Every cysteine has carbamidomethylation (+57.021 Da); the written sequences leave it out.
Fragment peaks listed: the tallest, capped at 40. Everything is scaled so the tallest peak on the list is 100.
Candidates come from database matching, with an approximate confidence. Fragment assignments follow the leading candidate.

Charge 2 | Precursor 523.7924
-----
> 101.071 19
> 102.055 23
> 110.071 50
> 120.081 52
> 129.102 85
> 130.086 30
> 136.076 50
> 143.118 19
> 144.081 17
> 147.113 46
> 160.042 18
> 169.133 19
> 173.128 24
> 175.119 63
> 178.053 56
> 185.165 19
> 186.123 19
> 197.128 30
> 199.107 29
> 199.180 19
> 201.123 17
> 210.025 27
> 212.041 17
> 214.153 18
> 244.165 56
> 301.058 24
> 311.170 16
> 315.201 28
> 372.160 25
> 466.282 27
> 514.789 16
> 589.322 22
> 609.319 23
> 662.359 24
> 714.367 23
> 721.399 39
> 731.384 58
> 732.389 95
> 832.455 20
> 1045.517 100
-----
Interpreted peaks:
y1: 147.113
y2: 244.165
y3: 315.201
b6: 732.389
y1-H2O: 129.102
y1-NH3: 130.086
b3-NH3: 372.160
b6-H2O: 714.367
a1: 101.071
a2: 214.153
p-H2O 2+: 514.789
Likeliest peptide: QLM(ox)MVIAPK [0.75]; QLMM(ox)VIAPK [0.15]

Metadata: Digestion enzyme: trypsin. Fragment m/z values are singly charged equivalents where a charge could be assigned, and as recorded otherwise.